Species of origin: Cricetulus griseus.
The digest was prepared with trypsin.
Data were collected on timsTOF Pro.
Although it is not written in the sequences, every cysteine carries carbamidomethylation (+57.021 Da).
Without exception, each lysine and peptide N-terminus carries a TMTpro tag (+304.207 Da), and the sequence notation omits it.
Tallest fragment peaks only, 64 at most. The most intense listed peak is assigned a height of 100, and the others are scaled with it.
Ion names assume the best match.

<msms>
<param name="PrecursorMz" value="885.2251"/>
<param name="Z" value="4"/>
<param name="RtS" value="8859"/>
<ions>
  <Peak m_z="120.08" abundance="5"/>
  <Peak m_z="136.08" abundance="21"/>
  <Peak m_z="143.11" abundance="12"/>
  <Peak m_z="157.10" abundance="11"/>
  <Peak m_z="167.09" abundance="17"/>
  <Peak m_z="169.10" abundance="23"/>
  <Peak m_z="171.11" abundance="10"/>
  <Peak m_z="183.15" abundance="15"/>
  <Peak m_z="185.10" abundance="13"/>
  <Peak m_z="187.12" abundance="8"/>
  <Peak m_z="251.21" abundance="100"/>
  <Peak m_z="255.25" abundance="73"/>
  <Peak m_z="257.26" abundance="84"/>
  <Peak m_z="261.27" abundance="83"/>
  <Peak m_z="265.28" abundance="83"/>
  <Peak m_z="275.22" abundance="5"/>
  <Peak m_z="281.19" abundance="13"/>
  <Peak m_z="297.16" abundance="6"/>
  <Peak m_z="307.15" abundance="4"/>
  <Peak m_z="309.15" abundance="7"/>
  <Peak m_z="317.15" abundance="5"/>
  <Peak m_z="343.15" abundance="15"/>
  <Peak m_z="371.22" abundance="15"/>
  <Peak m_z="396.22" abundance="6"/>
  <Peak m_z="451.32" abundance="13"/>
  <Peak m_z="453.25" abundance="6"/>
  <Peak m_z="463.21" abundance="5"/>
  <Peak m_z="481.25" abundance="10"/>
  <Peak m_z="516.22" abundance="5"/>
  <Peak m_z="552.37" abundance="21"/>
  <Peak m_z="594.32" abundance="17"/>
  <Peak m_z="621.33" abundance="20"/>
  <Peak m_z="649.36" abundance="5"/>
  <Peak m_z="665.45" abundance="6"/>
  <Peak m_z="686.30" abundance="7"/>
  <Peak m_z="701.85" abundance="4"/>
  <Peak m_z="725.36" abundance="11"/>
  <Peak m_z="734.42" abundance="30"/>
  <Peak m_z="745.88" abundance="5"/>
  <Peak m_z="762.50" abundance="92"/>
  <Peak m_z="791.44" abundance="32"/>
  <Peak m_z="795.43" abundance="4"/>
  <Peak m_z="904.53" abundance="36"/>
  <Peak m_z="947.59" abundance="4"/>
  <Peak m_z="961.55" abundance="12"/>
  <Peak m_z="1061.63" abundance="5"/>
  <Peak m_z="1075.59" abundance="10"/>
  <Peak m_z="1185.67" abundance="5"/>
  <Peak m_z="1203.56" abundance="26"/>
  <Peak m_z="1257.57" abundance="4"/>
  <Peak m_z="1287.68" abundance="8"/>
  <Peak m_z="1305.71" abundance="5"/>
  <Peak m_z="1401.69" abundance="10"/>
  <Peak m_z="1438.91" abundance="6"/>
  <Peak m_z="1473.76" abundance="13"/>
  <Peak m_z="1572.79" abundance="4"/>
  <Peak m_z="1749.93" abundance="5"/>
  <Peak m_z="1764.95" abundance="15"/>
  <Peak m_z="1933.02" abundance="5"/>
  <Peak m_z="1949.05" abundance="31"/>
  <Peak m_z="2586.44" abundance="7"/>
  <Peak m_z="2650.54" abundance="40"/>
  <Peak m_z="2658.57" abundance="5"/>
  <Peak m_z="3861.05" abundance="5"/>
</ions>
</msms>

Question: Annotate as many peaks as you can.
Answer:
451.32: y1
552.37: y2
665.45: y3
762.50: y4
947.59: y6
1061.63: y7
1764.95: y13
1949.05: y15
621.33: b3
734.42: b4
791.44: b5
904.53: b6
961.55: b7
1075.59: b8
1287.68: b10-NH3
1401.69: b11-H2O
1572.79: b13-NH3
297.16: int(PAQ)
396.22: int(GQPI)
594.32: int(PSPAQI)
136.08: imm. Y

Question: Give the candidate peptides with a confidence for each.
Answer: MGQLGLGNQTDAVPSPAQIMYNGQPITK (confidence 0.99)